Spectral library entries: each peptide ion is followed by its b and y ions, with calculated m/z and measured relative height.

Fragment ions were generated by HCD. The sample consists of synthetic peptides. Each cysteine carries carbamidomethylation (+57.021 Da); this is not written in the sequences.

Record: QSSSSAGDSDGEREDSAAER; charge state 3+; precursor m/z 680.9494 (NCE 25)
BEGIN PEAKS
	747.309=100% <y14^2>
	782.827=65% <y15^2>
	826.343=48% <y16^2>
	913.375=47% <y18^2>
	661.284=23% <y12^2>
	869.859=22% <y17^2>
	956.891=19% <y19^2>
	560.255=14% <y10^2>
	718.798=13% <y13^2>
	216.098=9% <b2>
	617.768=4% <y11^2>
	533.268=3% <y5>
	188.103=3% <y3^2>
	467.223=1% <y8^2>
	303.130=1% <b3>
	175.119=1% <y1>
	390.162=1% <b4>
END PEAKS

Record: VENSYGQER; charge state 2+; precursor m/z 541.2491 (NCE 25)
BEGIN PEAKS
	229.118=100% <b2>
	652.305=39% <y5>
	489.242=26% <y4>
	739.337=16% <y6>
	175.119=4% <y1>
	853.380=4% <y7>
	304.162=3% <y2>
	370.172=3% <y6^2>
END PEAKS

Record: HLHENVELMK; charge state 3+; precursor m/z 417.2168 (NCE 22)
BEGIN PEAKS
	430.206=100% <b7^2>
	316.151=100% <b5^2>
	147.113=89% <y1>
	486.749=78% <b8^2>
	520.280=62% <y4>
	619.348=38% <y5>
	259.130=36% <b4^2>
	365.685=35% <b6^2>
	733.391=31% <y6>
	391.237=30% <y3>
	388.209=30% <b3>
	859.406=22% <b7>
	972.490=21% <b8>
	278.153=21% <y2>
	556.792=20% <y9^2>
	631.295=20% <b5>
	194.608=16% <b3^2>
	251.150=14% <b2>
	517.252=13% <b4>
	552.269=8% <b9^2>
	862.434=8% <y7>
	431.721=8% <y7^2>
	730.363=7% <b6>
	500.250=5% <y8^2>
	310.178=5% <y5^2>
	367.199=3% <y6^2>
END PEAKS

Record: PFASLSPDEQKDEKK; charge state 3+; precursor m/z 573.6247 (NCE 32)
BEGIN PEAKS
	737.873=100% <y13^2>
	558.780=50% <y9^2>
	245.128=48% <b2>
	1116.553=48% <y9>
	602.296=45% <y10^2>
	147.113=44% <y1>
	811.407=43% <y14^2>
	702.354=35% <y12^2>
	275.208=27% <y2>
	316.166=25% <b3>
	658.838=19% <y11^2>
	1203.585=19% <y10>
	403.198=14% <b4>
	603.314=13% <b6>
	404.250=12% <y3>
	647.372=12% <y5>
	519.277=12% <y4>
	904.473=10% <y7>
	775.431=8% <y6>
	1019.500=8% <y8>
	658.312=7% <b12^2>
	516.282=6% <b5>
	452.740=6% <y7^2>
END PEAKS

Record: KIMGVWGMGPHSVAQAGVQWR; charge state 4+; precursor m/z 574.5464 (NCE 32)
BEGIN PEAKS
	489.257=100% <y3>
	645.347=67% <y5>
	726.368=66% <b14^2>
	716.384=46% <y6>
	588.325=44% <y4>
	790.397=41% <b15^2>
	175.119=40% <y1>
	641.315=34% <b12^2>
	361.198=34% <y2>
	790.891=27% <y15^2>
	529.317=21% <b5>
	690.849=18% <b13^2>
	597.799=18% <b11^2>
	854.427=15% <b17^2>
	668.349=13% <y12^2>
	358.202=13% <b6^2>
END PEAKS

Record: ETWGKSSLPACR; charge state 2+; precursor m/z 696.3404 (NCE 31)
BEGIN PEAKS
	790.388=100% <y7>
	503.239=68% <y4>
	975.504=42% <y9>
	703.356=35% <y6>
	581.295=34% <y10^2>
	631.819=31% <y11^2>
	175.119=24% <y1>
	918.483=18% <y8>
	616.324=18% <y5>
	488.256=11% <y9^2>
	459.745=11% <y8^2>
	889.441=8% <b8>
	1161.583=7% <y10>
	406.187=7% <y3>
	689.325=6% <b6>
	1217.562=4% <b11>
END PEAKS